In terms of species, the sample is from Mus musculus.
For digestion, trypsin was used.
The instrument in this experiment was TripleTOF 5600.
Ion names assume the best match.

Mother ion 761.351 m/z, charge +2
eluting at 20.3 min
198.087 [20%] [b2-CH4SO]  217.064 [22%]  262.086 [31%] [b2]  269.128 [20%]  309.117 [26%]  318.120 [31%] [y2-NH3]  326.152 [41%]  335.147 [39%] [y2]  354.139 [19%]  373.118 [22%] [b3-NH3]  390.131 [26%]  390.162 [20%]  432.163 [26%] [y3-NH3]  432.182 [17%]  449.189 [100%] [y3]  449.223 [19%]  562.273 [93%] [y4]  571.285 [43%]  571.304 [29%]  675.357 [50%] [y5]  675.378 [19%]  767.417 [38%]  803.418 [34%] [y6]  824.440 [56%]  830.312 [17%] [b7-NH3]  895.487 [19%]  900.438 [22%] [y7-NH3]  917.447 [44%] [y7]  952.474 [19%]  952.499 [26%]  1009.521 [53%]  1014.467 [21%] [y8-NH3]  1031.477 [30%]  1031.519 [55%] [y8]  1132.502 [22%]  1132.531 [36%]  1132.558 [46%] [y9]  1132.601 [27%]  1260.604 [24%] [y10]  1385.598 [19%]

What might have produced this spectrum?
{"M[Oxidation]NQTNNQLINC[Carbamidomethyl]R": "99%"}

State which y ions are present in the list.
y2, y3, y4, y5, y6, y7, y8, y9 and y10.

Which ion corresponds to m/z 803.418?
The identity of the m/z 803.418 peak is y6: the last 6 residues (QLINCR), charge 1+.

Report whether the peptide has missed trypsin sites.
It has none.